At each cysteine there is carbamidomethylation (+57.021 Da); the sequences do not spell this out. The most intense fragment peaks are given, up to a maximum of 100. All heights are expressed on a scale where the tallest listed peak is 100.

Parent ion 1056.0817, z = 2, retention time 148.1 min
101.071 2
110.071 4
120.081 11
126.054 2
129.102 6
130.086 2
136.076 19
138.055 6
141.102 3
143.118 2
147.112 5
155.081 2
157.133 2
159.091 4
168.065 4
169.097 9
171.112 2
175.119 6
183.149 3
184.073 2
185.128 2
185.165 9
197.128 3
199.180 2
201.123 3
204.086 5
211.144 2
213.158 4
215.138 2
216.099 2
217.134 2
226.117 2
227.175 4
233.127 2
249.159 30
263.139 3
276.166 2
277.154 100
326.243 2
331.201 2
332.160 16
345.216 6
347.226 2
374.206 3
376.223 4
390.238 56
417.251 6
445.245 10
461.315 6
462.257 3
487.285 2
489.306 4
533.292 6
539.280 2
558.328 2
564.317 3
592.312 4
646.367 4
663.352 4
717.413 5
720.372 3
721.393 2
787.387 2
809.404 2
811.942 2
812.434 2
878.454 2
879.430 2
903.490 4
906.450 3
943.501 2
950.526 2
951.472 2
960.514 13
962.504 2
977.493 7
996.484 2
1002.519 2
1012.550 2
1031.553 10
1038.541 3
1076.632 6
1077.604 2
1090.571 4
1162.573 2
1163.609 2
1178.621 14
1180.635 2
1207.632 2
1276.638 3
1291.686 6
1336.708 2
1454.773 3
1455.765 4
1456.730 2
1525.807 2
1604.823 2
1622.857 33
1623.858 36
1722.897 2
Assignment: YLLVPAYIFAGWAIADSLK
Chance of being right: 99%
Elemental formula: C105H155N21O25 | Calculated monoisotopic mass: 2110.1503 Da | Precursor error: -0.7 ppm | Intensity explained: 76% | Cleavages seen: 16 of 18 | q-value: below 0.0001 | Measured neutral mass: 2110.149 Da | Order taken from the database: Y1-L2, S17-L18
Matched peaks: 120.081 (immonium F), 129.102 (y1-H2O), 130.086 (y1-NH3), 136.076 (immonium Y), 141.102 (int(PA-CO)), 147.112 (y1), 157.133 (int(AI-CO)), 159.091 (immonium W), 169.097 (int(PA)), 185.128 (int(AI)), 185.165 (int(LV-CO)), 197.128 (int(VP)), 199.180 (int(LL-CO)), 201.123 (int(SL)), 213.158 (int(LV)), 227.175 (int(LL)), 249.159 (a2), 277.154 (b2), 326.243 (int(LLV)), 332.160 (int(PAY)), 347.226 (y3), 390.238 (b3), 445.245 (int(PAYI)), 461.315 (a4), 462.257 (y4), 489.306 (b4), 533.292 (y5), 592.312 (int(PAYIF)), 646.367 (y6), 663.352 (int(PAYIFA)), 717.413 (y7), 811.942 (y15++), 903.490 (y8), 943.501 (y9-NH3), 960.514 (y9), 1031.553 (y10), 1178.621 (y11), 1291.686 (y12), 1454.773 (y13), 1455.765 (y13 iso1), 1525.807 (y14), 1604.823 (y15-H2O), 1622.857 (y15), 1623.858 (y15 iso1)

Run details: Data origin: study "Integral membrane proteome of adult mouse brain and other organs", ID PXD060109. In terms of species, the sample is from Mus musculus. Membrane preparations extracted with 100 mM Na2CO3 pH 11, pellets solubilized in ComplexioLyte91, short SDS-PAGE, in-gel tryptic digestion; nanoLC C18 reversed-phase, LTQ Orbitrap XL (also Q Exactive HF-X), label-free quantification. Sample conditions: genotype: wild type; material: lung; extract: integral membrane fraction (carbonate-extracted); time: adult. The protease here was trypsin.